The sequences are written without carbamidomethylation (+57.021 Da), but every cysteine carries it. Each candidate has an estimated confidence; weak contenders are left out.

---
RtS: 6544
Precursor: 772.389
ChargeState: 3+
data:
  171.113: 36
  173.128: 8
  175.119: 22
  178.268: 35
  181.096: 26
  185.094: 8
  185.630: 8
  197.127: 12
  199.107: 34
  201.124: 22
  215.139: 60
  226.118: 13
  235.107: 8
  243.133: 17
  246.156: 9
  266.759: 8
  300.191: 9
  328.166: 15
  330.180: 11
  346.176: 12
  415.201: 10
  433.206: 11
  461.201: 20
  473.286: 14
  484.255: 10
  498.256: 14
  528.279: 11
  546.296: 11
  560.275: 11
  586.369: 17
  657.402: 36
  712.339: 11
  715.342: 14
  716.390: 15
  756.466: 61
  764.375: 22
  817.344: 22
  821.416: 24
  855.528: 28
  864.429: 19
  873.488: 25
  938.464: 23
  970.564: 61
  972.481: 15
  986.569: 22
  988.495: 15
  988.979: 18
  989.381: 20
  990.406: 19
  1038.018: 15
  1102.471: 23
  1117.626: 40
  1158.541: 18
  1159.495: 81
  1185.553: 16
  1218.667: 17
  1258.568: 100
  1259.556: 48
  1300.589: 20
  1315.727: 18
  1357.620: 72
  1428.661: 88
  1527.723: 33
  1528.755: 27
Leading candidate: LEPTFSLVAVVGLGDNNAGYEK and a sodium ion in place of a proton (+21.982 Da), position not fixed by the fragments
Conf.: 90%
Observed mass: 2314.145 Da
What each peak is:
  215.139 a2
  243.133 b2
  300.191 internal SLV
  328.166 internal PTF-H2O
  346.176 internal PTF
  433.206 internal PTFS
  461.201 y3
  764.375 y15++
  817.344 y7
  864.429 y17++
  988.495 y19++
  989.381 y9
  1102.471 y10
  1159.495 y11
  1258.568 y12
  1357.620 y13
  1428.661 y14
  1527.723 y15

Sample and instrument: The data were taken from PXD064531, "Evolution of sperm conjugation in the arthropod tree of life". Sample details: organism: Cuerna striata; material: spermatostyles (pooled from several males); extract: SDS-PAGE gel slice, in-gel tryptic digest; fraction: gel slice 3. Protease: trypsin. Instrument for these spectra: Orbitrap Fusion Lumos.